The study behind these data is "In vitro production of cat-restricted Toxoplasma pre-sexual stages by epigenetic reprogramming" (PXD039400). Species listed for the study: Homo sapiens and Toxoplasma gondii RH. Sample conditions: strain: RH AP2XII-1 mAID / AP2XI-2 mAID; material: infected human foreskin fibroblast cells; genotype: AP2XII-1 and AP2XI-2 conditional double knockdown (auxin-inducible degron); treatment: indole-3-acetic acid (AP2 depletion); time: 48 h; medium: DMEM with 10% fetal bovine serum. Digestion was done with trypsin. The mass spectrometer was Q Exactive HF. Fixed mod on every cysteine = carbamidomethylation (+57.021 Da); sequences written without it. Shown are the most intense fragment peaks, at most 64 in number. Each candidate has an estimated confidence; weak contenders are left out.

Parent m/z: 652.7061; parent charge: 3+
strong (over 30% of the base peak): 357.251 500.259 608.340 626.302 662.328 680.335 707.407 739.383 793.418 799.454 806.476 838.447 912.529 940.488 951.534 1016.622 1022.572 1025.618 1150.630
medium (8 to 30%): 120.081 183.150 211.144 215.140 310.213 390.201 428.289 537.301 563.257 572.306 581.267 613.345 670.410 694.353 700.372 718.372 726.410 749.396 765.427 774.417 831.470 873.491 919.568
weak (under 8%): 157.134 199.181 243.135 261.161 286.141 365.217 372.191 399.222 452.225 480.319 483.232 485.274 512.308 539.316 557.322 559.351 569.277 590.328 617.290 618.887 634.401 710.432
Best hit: VHGDATVLFPLVVAATFAK
Estimated confidence: 0.99
Molecular formula: C93H146N22O24; Calculated monoisotopic mass: 1955.0880 Da; Bonds covered: 10 of 18; Protein match: deoxyhypusine synthase (BN1205_061760, B6KM84); Protein positions: 430-448; Species: Toxoplasma gondii; Neutral mass: 1955.096 Da; Order not fixed by the main ion series: V1-T6, A15-T16, F17-K19
Marked peaks: 120.081 -> imm F; 183.150 -> internal PL-CO; 211.144 -> internal PL; 261.161 -> internal LF; 310.213 -> internal PLV; 365.217 -> y3; 480.319 -> internal PLVVA; 537.301 -> y5; 563.257 -> b6-H2O; 581.267 -> b6; 590.328 -> y6-H2O; 608.340 -> y6; 662.328 -> b7-H2O; 680.335 -> b7; 707.407 -> y7; 765.427 -> a8; 793.418 -> b8; 806.476 -> y8; 919.568 -> y9; 940.488 -> b9; 1016.622 -> y10; 1150.630 -> b11